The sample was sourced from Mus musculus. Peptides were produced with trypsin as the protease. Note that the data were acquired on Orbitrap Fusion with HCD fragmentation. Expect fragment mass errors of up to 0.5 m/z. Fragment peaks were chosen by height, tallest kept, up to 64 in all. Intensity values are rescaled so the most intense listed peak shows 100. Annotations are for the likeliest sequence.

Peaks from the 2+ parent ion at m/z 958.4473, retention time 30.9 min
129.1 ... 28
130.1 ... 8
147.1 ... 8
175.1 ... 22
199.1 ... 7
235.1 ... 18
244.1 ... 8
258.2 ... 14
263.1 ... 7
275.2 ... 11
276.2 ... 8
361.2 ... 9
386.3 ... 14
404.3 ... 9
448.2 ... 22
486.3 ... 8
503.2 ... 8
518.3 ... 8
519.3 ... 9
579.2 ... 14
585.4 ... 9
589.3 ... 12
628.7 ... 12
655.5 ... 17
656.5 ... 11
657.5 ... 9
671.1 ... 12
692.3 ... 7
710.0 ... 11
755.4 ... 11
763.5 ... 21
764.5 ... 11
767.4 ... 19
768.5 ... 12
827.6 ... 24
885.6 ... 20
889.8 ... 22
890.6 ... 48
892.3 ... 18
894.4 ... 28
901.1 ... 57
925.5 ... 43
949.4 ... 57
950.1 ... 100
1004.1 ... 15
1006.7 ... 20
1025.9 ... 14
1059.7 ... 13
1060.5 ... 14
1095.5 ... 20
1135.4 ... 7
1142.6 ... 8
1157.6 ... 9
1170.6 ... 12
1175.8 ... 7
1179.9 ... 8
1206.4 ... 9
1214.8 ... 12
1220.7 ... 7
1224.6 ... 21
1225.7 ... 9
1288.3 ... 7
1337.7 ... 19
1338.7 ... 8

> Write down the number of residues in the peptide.
15 amino acid residues.

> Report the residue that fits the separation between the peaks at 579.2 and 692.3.
The gap comes to 113.1. The residue that fits is leucine or isoleucine (L/I), residue mass 113.1.

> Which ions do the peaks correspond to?
y1 147.1
y2 275.2
y3 404.3
y4 519.3
y8 1095.5
y9 1224.6
y10 1337.7
y12^2 763.5
y13^2 827.6
y14^2 901.1
b2 263.1
b4 448.2
b5 579.2
b6 692.3
b14^2 885.6
y1-H2O 129.1
y2-NH3 258.2
y3-H2O 386.3
a2 235.1
precursor-H2O^2 949.4
y9+i 1225.7
y10+i 1338.7

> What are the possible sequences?
DFQGMLEYKREDEQK (confidence 99%)

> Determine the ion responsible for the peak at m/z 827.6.
At m/z 827.6: y13^2, corresponding to the last 13 residues (QGMLEYKREDEQK), charge 2+.

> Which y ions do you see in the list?
y1, y2, y3, y4, y8, y9, y10, y12, y13 and y14.